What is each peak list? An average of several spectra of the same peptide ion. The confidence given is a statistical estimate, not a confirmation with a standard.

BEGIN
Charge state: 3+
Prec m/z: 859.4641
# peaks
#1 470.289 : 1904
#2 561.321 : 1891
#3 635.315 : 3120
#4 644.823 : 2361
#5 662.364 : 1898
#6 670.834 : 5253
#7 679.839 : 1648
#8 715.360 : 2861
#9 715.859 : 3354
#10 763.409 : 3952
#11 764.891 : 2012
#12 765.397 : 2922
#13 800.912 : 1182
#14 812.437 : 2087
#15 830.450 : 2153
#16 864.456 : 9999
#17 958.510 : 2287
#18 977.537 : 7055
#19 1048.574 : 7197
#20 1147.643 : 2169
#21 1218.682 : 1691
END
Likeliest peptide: LVGSLSSSVQGANSAAVAITTTDLVSK
Estimated confidence: 0.90
Formula: C109H190N30O41
Calculated mass: 2575.3705 Da
Protein: Arginine biosynthesis bifunctional protein ArgJ, chloroplastic (C0PF72)
Protein positions: 188-214
Protein's organism: Zea mays
Peak assignments: y5 (561.321), y6 (662.364), y7 (763.409), y8 (864.456), y9 (977.537), y10 (1048.574), y11 (1147.643), y12 (1218.682), b5 (470.289), b9 (830.450), b10 (958.510), y17-H2O 2+ (800.912), b9-H2O (812.437)

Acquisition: The sample derives from Zea mays. Fragmentation was done with CID.